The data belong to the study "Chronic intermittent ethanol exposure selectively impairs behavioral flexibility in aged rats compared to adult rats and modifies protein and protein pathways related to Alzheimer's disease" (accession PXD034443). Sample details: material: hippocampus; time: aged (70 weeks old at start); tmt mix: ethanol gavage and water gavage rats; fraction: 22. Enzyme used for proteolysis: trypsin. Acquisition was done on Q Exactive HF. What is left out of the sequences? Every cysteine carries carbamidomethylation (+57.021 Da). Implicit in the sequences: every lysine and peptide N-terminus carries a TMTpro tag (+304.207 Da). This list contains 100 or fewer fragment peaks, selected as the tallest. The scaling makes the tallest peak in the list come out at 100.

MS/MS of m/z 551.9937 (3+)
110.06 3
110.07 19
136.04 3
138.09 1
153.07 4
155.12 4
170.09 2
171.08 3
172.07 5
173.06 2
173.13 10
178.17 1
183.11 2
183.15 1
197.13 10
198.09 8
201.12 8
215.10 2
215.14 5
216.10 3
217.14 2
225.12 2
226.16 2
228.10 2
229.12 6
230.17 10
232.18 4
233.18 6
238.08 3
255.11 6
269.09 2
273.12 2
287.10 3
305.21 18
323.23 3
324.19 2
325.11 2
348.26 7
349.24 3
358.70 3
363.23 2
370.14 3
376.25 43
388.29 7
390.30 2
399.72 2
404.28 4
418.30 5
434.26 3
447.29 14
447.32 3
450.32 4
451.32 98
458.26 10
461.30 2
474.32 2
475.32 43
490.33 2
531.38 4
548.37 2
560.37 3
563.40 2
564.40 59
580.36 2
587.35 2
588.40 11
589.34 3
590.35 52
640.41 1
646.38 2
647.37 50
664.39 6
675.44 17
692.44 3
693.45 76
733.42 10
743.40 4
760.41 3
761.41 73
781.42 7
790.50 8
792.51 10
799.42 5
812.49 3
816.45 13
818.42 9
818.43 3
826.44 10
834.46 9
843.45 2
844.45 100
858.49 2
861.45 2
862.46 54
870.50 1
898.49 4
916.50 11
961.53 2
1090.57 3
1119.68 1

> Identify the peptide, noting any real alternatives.
1) AVDGNTVELK (99%)

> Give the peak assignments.
451.32 y1 +K | 226.16 y1++ | 564.40 y2 +L | 693.45 y3 +E | 792.51 y4 +V | 447.29 y5++ +T | 376.25 b1 +A | 475.32 b2 +V | 590.35 b3 +D | 647.37 b4 +G | 761.41 b5 +N | 862.46 b6 +T | 961.53 b7 +V | 1090.57 b8 +E | 675.44 y3-H2O | 743.40 b5-H2O | 844.45 b6-H2O | 348.26 a1 | 447.32 a2 | 733.42 a5 | 834.46 a6 | 172.07 GN internal | 173.06 DG internal | 173.13 TV-CO internal | 183.11 TV-H2O internal | 198.09 NT-H2O internal | 201.12 TV internal | 215.10 VD internal | 216.10 NT internal | 229.12 VE internal | 255.11 GNT-H2O internal | 273.12 GNT internal | 287.10 DGN internal | 305.21 whole tag

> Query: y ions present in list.
y1, y2, y3, y4 and y5.

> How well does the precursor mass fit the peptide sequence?
m/z (calc) = 551.9938; error = -0.1 ppm.

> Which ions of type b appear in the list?
b1, b2, b3, b4, b5, b6, b7 and b8.

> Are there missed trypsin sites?
Zero.